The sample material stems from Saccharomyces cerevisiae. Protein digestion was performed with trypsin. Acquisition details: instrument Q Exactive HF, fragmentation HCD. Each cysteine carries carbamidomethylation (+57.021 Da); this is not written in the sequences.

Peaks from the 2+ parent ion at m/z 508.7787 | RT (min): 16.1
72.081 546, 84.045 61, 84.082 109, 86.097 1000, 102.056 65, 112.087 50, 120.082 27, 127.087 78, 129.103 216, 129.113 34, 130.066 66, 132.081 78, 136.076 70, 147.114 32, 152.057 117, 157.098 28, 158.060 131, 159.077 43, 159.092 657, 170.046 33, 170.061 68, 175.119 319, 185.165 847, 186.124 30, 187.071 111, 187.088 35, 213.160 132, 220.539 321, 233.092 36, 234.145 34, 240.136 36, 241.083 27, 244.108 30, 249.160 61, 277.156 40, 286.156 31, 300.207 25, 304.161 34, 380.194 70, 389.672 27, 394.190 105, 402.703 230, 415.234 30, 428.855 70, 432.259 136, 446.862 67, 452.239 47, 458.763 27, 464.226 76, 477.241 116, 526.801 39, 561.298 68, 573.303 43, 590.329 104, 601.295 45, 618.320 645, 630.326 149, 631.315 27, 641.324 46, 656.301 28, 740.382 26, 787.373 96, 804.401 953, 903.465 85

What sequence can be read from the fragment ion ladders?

The precursor, m/z 508.7787 with charge state 2+, has neutral mass 1015.543 Da.

The y series is read from the C-terminus and starts from water plus a proton (19.018):
y1 175.119: +156.101 = R
y2 304.161: +129.042 = E
y3 432.259: +128.098 = K
y4 561.298: +129.039 = E
y5 618.320: +57.022 = G
y6 804.401: +186.081 = W
y7 903.465: +99.064 = V
Remaining mass between the last y ion and MH+: 113.09 = L/I

The matched sequence, LVWGEKER, has a theoretical mass of 1015.545 Da. The ladders do not distinguish L from I.

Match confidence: secure, 99%
Fragment matches: {"72.081": "immonium V", "84.045": "immonium E-H2O", "84.082": "immonium K-NH3", "86.097": "immonium L/I", "102.056": "immonium E", "112.087": "immonium R-NH3", "129.113": "immonium R", "159.077": "int. GE-CO", "159.092": "immonium W", "175.119": "y1", "185.165": "a2", "187.071": "int. GE", "213.160": "b2", "244.108": "int. WG", "286.156": "y2-H2O", "304.161": "y2", "394.190": "y6-NH3²⁺", "402.703": "y6²⁺", "415.234": "y3-NH3", "432.259": "y3", "452.239": "y7²⁺", "561.298": "y4", "601.295": "y5-NH3", "618.320": "y5", "787.373": "y6-NH3", "804.401": "y6", "903.465": "y7"}